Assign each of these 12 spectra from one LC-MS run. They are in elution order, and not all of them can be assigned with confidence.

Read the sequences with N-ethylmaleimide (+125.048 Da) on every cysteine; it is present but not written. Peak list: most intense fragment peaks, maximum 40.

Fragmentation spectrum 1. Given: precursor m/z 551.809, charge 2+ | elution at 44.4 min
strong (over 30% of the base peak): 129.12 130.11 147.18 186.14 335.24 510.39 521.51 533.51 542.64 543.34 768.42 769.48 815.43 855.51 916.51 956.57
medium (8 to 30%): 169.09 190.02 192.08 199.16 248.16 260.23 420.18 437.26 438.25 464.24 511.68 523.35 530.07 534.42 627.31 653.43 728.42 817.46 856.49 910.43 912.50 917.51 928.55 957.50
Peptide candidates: {"(ac)-RLEVLDSTK": 0.60}
Ions assigned: 768.42 (b6), 147.18 (y1), 129.12 (y1-H2O), 335.24 (y3), 542.64 (precursor-H2O++), 769.48 (b6 iso1), 855.51 (b7), 956.57 (b8), 248.16 (y2), 199.16 (b1), 957.50 (b8 iso1), 928.55 (a8), 653.43 (b5), 856.49 (b7 iso1), 523.35 (b4-NH3)

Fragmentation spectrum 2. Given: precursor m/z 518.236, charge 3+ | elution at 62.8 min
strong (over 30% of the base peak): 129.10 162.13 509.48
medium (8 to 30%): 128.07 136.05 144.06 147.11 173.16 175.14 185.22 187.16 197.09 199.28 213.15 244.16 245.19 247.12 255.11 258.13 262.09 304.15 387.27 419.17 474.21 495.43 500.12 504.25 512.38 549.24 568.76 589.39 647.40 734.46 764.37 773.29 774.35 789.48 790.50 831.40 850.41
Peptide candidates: {"(ac)-FNLTYVSHDGDDK": 0.85}
PTMs: acetylation on the N-terminus
Molecular formula: C68H97N17O25
Share of listed intensity explained: 47%
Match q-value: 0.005
Ions assigned: 509.48 (y9-H2O++), 162.13 (a1), 129.10 (y1-H2O), 136.05 (imm(Y)), 147.11 (y1), 304.15 (b2), 773.29 (y7), 262.09 (y2), 244.16 (y2-H2O), 512.38 (precursor-H2O+++), 568.76 (y10++), 387.27 (y7++), 549.24 (y5)

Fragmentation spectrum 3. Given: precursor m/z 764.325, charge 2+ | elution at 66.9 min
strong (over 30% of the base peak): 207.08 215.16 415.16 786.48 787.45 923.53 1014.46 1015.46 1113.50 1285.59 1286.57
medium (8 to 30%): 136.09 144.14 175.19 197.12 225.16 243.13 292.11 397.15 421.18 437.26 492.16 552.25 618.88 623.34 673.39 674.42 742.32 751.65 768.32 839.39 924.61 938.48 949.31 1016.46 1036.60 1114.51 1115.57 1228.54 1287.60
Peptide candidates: {"(ac)-EAGDVCYADVYR": 0.60}
Ions assigned: 1014.46 (y7), 786.48 (y6), 1015.46 (y7 iso1), 1285.59 (y10), 415.16 (b4), 1286.57 (y10 iso1), 1113.50 (y8), 215.16 (a2), 787.45 (y6 iso1), 136.09 (imm(Y)), 623.34 (y5), 225.16 (b2-H2O), 175.19 (y1), 1114.51 (y8 iso1), 437.26 (y3), 397.15 (b4-H2O), 742.32 (b6), 1228.54 (y9), 144.14 (a1), 768.32 (y6-H2O), 243.13 (b2), 552.25 (y4)

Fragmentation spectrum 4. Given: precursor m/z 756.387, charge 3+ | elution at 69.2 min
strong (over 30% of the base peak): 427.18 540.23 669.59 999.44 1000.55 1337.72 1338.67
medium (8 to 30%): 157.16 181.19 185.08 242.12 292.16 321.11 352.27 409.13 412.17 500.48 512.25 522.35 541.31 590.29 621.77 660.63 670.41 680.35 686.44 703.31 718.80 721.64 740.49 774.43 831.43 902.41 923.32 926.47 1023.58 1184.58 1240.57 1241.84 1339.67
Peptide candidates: {"(ac)-AQQGLYQVPGPSPQFQSPPAK": 0.85}
PTMs: acetylation on the N-terminus
Molecular formula: C103H155N27O31
Share of listed intensity explained: 64%
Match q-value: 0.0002
Ions assigned: 669.59 (y13++), 1337.72 (y13), 1338.67 (y13 iso1), 540.23 (b5), 427.18 (b4), 999.44 (y9), 500.48 (y9++), 412.17 (y4), 409.13 (b4-H2O), 774.43 (y7), 831.43 (b7), 541.31 (b5 iso1), 242.12 (b2), 718.80 (y14++), 512.25 (a5), 522.35 (b5-H2O), 352.27 (b6++ or b3-H2O), 703.31 (b6), 902.41 (y8), 1240.57 (y12)

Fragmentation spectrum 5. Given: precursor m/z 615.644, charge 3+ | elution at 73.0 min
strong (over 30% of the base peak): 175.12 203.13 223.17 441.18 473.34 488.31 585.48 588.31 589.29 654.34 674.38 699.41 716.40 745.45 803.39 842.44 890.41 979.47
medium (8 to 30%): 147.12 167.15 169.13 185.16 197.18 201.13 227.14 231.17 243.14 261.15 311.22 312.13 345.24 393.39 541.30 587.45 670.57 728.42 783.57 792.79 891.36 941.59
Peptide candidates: {"TENPVIMGLSSQN(deam)GQLR": 0.98}
PTMs: deamidation on N13
Molecular formula: C76H129N23O28S
Share of listed intensity explained: 47%
Ions assigned: 588.31 (y5), 890.41 (y8), 842.44 (b8), 589.29 (y5 iso1), 473.34 (y4), 803.39 (y7), 175.12 (y1), 654.34 (b6), 716.40 (y6), 203.13 (a2), 587.45 (y11-H2O++), 393.39 (b7++ or y7-H2O++), 891.36 (y8 iso1), 231.17 (b2), 345.24 (b3), 541.30 (b5)

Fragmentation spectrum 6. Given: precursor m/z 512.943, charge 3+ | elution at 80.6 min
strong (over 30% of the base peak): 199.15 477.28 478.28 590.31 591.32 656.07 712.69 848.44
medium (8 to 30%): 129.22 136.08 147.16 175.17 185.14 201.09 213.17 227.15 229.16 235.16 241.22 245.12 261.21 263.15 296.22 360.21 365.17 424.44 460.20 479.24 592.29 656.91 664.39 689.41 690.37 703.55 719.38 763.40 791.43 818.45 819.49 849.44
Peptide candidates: {"(ac)-HNALIQEVISQSR": 0.80}
Ions assigned: 478.28 (b4), 590.31 (y5), 477.28 (y4), 848.44 (b7), 719.38 (b6), 818.45 (y7), 689.41 (y6), 175.17 (y1), 360.21 (b6++), 849.44 (b7 iso1), 460.20 (b4-H2O or y4-NH3), 819.49 (y7 iso1), 245.12 (y2-NH3), 479.24 (b4 iso1), 690.37 (y6 iso1), 365.17 (b3)

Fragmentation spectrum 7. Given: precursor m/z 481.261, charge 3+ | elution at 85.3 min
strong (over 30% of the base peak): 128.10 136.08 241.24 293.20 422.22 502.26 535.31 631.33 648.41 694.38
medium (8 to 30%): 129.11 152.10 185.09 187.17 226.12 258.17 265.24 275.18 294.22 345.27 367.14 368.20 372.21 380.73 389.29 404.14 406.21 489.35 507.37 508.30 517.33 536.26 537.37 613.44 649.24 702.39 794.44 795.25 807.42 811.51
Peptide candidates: {"(ac)-HLEIIYEINQK": 0.80}
Ions assigned: 535.31 (b4), 136.08 (imm(Y)), 648.41 (b5 or b10++), 631.33 (y5), 293.20 (b2), 422.22 (b3), 502.26 (y4), 389.29 (y3), 794.44 (y6), 536.26 (b4 iso1), 795.25 (y6 iso1), 258.17 (y2-NH3), 152.10 (a1), 265.24 (a2), 372.21 (y3-NH3), 275.18 (y2), 811.51 (b6), 517.33 (b4-H2O), 404.14 (b3-H2O), 406.21 (b6++)

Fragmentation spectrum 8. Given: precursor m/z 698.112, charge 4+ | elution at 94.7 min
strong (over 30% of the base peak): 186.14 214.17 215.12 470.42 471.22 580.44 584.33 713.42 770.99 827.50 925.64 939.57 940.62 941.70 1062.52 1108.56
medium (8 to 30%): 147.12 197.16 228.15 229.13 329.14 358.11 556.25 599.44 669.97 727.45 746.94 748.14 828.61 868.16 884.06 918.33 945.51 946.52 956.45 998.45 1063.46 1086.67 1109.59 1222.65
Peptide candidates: {"(ac)-NALKQETEVELYNEFPEPIKLDK": 0.30}
Ions assigned: 939.57 (y8), 580.44 (b5-NH3), 827.50 (b7), 940.62 (y8 iso1), 470.42 (y8++), 713.42 (y6), 228.15 (b2), 746.94 (y12++), 358.11 (y3-NH3), 1086.67 (y9), 828.61 (b7 iso1), 599.44 (y5-NH3), 956.45 (b8), 147.12 (y1), 868.16 (y14++)

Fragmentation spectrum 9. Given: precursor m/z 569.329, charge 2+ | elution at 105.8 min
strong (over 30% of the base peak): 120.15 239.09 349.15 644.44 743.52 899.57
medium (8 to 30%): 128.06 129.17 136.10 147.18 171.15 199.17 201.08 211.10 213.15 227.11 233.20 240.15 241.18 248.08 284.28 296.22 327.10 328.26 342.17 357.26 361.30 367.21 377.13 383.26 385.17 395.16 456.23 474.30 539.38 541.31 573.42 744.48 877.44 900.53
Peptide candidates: {"SEGVVAVLLTK, carrying a sodium ion in place of a proton (+21.982 Da) at an undetermined site": 0.90}
Ions assigned: 239.09 (b2), 899.57 (y9), 743.52 (y7), 644.44 (y6), 296.22 (b3), 367.21 (a4), 900.53 (y9 iso1), 744.48 (y7 iso1), 395.16 (b4), 129.17 (y1-H2O), 211.10 (a2), 474.30 (y4), 248.08 (y2), 147.18 (y1), 361.30 (y3), 377.13 (b4-H2O), 573.42 (y5)

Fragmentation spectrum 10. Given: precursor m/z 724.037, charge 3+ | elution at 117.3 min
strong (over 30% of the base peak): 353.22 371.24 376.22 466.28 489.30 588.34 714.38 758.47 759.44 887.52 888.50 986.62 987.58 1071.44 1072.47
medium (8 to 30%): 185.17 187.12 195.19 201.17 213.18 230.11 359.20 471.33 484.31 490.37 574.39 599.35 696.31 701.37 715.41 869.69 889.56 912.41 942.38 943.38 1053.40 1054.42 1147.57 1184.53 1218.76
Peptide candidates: {"(ac)-LGGTIDDCELVEGLVLTQK": 0.80}
Ions assigned: 887.52 (y8), 758.47 (y7), 1071.44 (b9), 888.50 (y8 iso1), 376.22 (y3), 759.44 (y7 iso1), 489.30 (y4), 986.62 (y9), 1072.47 (b9 iso1), 466.28 (b5-H2O), 588.34 (y5), 371.24 (b4), 353.22 (b4-H2O), 714.38 (b7), 987.58 (y9 iso1), 484.31 (b5), 701.37 (y6), 1184.53 (b10), 942.38 (b8), 599.35 (b6), 185.17 (a2), 1053.40 (b9-H2O), 213.18 (b2), 696.31 (b7-H2O), 359.20 (y3-NH3), 471.33 (y4-H2O), 715.41 (b7 iso1), 195.19 (b2-H2O), 490.37 (y4 iso1)

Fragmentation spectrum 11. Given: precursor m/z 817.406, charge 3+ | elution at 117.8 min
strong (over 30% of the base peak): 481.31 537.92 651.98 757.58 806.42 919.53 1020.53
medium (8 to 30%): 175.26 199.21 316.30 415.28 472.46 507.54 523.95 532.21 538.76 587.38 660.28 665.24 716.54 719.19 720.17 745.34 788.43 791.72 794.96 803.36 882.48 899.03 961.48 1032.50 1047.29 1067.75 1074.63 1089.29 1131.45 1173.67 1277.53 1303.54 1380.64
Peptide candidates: {"(ac)-HLSDHLSELVEQTLSDLEQSK": 0.60}
Ions assigned: 537.92 (b9++), 481.31 (b8++), 757.58 (b13-H2O++), 806.42 (y7), 1020.53 (y9), 919.53 (y8), 651.98 (b11++), 587.38 (b10++ or y5-NH3), 1277.53 (y11), 1074.63 (b9), 788.43 (y7-H2O), 961.48 (b8), 745.34 (b6), 1173.67 (b10)

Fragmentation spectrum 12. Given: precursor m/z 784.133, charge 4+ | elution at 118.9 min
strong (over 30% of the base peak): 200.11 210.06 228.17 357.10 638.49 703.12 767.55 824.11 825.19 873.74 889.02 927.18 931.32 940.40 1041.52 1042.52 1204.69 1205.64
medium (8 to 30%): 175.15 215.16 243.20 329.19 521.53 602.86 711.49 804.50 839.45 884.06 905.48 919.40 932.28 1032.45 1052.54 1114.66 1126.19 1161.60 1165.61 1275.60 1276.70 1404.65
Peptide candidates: {"(ac)-NAEIGNKDFELDVLEEAYTTEHWLVR": 0.80}
Ions assigned: 357.10 (b3), 824.11 (y13++), 767.55 (y12++), 703.12 (y11++), 1041.52 (y8), 931.32 (y15++), 940.40 (y7), 228.17 (b2), 1204.69 (y9), 200.11 (a2), 889.02 (y22+++), 638.49 (y10++), 873.74 (y14++), 210.06 (b2-H2O), 1042.52 (y8 iso1), 1205.64 (y9 iso1), 1404.65 (y11), 602.86 (y9++), 839.45 (y6), 329.19 (a3), 521.53 (y8++), 175.15 (y1), 1275.60 (y10)

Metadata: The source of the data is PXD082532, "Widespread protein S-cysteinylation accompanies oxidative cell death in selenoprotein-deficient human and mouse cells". The study's record names Homo sapiens and Mus musculus. In situ TCA precipitation, lysis with NEM thiol blocking, acetone re-precipitation, in-gel trypsin digestion; C18 nanoLC 130-min gradient, Orbitrap Fusion Lumos with FAIMS (-40/-55/-70 V), DDA with HCD and ion-trap MS2. Sample details: extract: in-gel tryptic digest. Digestion of the proteins employed trypsin. Instrument: Orbitrap Fusion Lumos (fragmentation by HCD). Expect fragment mass errors of up to 0.5 m/z.